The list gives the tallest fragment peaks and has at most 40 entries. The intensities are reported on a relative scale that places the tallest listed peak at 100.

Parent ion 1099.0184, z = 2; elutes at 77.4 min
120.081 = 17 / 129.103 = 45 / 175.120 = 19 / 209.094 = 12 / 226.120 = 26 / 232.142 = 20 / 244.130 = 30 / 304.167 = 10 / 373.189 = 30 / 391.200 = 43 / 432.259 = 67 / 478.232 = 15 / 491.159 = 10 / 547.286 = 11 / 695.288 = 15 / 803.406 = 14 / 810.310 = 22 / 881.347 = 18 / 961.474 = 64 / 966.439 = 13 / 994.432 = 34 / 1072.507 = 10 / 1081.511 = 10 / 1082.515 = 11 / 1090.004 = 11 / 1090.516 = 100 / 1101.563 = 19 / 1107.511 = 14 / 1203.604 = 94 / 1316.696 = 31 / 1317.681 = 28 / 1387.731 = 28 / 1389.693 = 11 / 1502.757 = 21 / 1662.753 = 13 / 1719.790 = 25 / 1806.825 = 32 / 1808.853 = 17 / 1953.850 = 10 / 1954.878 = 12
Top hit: DKFSGC(cam)DAIIEGTQQDSLGR (very strong, 99%)
Formula: C90H145N27O35S
Theoretical neutral mass: 2196.0117 Da
Precursor mass error: +4.8 ppm
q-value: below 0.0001
Taxon: Candida albicans
Observed mass: 2196.022 Da
Ion assignments: 120.081 (imm(F)); 175.120 (y1); 226.120 (b2-H2O); 232.142 (y2); 244.130 (b2); 373.189 (b3-H2O); 391.200 (b3); 432.259 (y4); 478.232 (b4); 547.286 (y5); 695.288 (b6); 803.406 (y7); 810.310 (b7); 881.347 (b8); 961.474 (y9); 966.439 (a9); 994.432 (b9); 1072.507 (y10-H2O); 1090.004 (p-H2O(2+)); 1090.516 (y10); 1107.511 (b10); 1203.604 (y11); 1316.696 (y12); 1387.731 (y13); 1502.757 (y14); 1719.790 (y16); 1806.825 (y17)

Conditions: Species sampled: Candida albicans. The sample: material: isolated mitochondria; extract: FASP trypsin digest. The digest was prepared with trypsin. Instrument: LTQ Orbitrap Elite (fragmentation by HCD).